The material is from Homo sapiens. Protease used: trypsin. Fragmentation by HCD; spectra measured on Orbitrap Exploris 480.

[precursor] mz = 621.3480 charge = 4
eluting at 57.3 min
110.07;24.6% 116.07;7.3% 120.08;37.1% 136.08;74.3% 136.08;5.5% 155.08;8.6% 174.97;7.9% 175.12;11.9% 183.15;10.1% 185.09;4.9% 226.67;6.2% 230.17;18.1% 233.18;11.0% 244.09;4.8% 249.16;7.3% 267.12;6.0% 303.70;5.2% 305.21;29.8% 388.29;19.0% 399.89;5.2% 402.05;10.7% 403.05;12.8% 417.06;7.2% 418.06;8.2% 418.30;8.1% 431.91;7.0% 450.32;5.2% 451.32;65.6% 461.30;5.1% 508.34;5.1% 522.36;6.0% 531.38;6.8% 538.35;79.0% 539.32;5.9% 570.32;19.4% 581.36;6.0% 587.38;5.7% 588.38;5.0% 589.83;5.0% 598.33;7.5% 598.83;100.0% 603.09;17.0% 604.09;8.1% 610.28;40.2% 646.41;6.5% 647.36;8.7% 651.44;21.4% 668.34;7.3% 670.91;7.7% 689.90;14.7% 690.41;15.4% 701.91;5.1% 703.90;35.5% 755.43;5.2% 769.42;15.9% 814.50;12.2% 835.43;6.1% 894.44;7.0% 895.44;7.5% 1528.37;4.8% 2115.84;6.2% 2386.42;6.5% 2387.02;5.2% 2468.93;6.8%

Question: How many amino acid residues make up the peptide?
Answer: Residue count: 14.

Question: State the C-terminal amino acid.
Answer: K, that is, lysine.

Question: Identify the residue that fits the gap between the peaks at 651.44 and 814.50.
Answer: The gap equals 163.06 and corresponds to tyrosine (Y), which has a residue mass of 163.06.

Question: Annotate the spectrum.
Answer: 451.32 is y1; 538.35 is y2; 651.44 is y3; 814.50 is y4; 610.28 is b3; 570.32 is b5(2+); 598.83 is b6(2+); 647.36 is b7(2+); 703.90 is b8(2+); 769.42 is b9(2+); 589.83 is b6-18(2+); 155.08 is int. GP; 587.38 is int. PK(+304.21)G; 136.08 is imm Y; 305.21 is intact tag

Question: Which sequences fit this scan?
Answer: (+304.21)-SCDPK(+304.21)GPLMMYISK(+304.21)
Estimated probability: 99%

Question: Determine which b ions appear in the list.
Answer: b3, b5, b6, b7, b8 and b9.

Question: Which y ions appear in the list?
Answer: y1, y2, y3 and y4.

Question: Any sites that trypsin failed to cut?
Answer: Missed cleavages: 1; C-terminal to K5.